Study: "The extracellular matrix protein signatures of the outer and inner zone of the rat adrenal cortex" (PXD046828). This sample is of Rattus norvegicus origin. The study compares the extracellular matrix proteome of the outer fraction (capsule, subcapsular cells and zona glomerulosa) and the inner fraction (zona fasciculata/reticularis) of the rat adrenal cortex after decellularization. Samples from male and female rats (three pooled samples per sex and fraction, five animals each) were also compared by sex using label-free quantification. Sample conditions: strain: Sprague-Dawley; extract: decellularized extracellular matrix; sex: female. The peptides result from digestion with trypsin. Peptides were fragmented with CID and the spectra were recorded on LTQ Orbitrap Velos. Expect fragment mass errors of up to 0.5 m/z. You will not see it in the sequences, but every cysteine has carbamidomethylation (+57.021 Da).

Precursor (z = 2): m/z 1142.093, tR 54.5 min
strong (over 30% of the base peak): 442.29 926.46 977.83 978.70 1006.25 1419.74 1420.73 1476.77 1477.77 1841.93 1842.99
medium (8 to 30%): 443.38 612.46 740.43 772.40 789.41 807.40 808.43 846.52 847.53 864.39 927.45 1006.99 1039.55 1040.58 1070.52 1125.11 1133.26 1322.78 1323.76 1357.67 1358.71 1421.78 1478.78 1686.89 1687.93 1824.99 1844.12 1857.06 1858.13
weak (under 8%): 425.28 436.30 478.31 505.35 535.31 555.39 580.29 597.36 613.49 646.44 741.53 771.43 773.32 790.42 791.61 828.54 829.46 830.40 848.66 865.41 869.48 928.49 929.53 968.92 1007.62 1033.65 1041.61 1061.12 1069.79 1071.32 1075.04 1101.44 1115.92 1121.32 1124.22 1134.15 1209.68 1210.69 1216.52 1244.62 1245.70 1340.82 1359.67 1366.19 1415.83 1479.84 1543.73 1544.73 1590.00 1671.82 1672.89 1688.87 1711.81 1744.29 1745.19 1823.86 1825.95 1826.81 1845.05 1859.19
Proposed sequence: GSQGPP[+15.9949]GPIGPP[+15.9949]GLIGEQGIP[+15.9949]GPR (prob. 70%)
Identified fragments: 425.28 is y4-NH3+, 442.29 is y4+, 443.38 is y4+ isotope, 555.39 is y5+, 580.29 is b7-NH3+, 597.36 is b7+, 612.46 is y6+, 613.49 is y6+ isotope, 740.43 is y7+, 741.53 is y7+ isotope, 789.41 is b9-H2O+, 807.40 is b9+, 808.43 is b9+ isotope, 846.52 is b10-H2O+, 864.39 is b10+, 865.41 is b10+ isotope, 869.48 is y8+, 926.46 is y9+, 927.45 is y9+ isotope, 977.83 is y20++, 1006.25 is y21++, 1039.55 is y10+, 1040.58 is y10+ isotope, 1070.52 is y22++, 1133.26 is parent-H2O++, 1209.68 is y12+, 1244.62 is b14+, 1245.70 is b14+ isotope, 1322.78 is y13+, 1323.76 is y13+ isotope, 1357.67 is b15+, 1358.71 is b15+ isotope, 1419.74 is y14+, 1420.73 is y14+ isotope, 1476.77 is y15+, 1477.77 is y15+ isotope, 1543.73 is b17+, 1544.73 is b17+ isotope, 1590.00 is y16+, 1671.82 is b18+, 1686.89 is y17+, 1687.93 is y17+ isotope, 1711.81 is b19-NH3+, 1823.86 is b20-H2O+, 1824.99 is b20-NH3+, 1825.95 is b20-NH3+ isotope, 1841.93 is b20+, 1842.99 is b20+ isotope, 1857.06 is y19+, 1858.13 is y19+ isotope